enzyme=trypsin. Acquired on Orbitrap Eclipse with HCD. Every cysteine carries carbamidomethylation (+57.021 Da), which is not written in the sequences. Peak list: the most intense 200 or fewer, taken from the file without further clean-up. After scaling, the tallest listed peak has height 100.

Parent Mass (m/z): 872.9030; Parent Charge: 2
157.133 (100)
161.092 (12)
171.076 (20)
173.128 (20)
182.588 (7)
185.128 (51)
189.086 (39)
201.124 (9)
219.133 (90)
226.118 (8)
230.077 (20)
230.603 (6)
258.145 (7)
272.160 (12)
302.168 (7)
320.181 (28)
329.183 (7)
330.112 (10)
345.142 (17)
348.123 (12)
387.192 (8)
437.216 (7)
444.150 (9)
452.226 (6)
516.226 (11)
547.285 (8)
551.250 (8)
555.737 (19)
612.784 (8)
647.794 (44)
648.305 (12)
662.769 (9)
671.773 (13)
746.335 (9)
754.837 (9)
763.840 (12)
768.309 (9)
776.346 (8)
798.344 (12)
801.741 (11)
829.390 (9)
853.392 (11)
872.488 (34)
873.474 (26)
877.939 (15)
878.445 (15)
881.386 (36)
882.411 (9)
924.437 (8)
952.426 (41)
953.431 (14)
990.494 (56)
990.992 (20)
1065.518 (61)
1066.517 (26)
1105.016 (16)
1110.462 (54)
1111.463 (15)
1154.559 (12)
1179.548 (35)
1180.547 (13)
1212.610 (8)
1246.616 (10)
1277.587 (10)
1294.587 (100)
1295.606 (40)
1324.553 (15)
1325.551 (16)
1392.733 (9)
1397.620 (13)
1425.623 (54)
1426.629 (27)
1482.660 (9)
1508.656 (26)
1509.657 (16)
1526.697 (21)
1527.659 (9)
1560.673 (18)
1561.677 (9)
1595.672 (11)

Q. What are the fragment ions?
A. y2 +SI = 219.133 | y3 +T = 320.181 | y14 = 1560.673 | b2 +AI = 185.128 | b3 +S = 272.160 | b4 +D = 387.192 | b5 +E = 516.226 | b8 +LDH = 881.386 | b9 +A = 952.426 | b10 +L = 1065.518 | b11 +N = 1179.548 | b12 +D = 1294.587 | b12++ = 647.794 | b13 +M = 1425.623 | b14 +T = 1526.697 | b14++ = 763.840 | y2-H2O = 201.124 | y3-H2O = 302.168 | y7-NH3 = 776.346 | b14-H2O = 1508.656 | b14-H2O++ = 754.837 | b15-H2O = 1595.672 | b15-H2O++ = 798.344 | a2 = 157.133 | a9 = 924.437 | int. TS-CO = 161.092 | int. TS-H2O = 171.076 | int. TS = 189.086 | int. ND = 230.077 | int. DMT-H2O = 330.112 | int. DMT = 348.123 | int. LDHA = 437.216 | b9 isotope = 953.431 | b10 isotope = 1066.517 | b11 isotope = 1180.547 | b13 isotope = 1426.629 | b14-H2O isotope = 1509.657 | y14 isotope = 1561.677

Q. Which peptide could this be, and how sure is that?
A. AISDELDHALNDMTSI (confidence 99%)

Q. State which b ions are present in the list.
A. b2, b3, b4, b5, b8, b9, b10, b11, b12, b13 and b14.

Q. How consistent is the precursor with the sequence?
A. The calculated m/z comes out at 872.9065, for an error of -4.1 ppm.

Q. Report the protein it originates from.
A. Tropomyosin alpha-3 chain (Tpm3, A0A8C2MUS7), residues 269 to 284.

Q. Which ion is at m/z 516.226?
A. m/z: 516.226 | Ion: b5 | Description: the first 5 residues (AISDE), charge 1+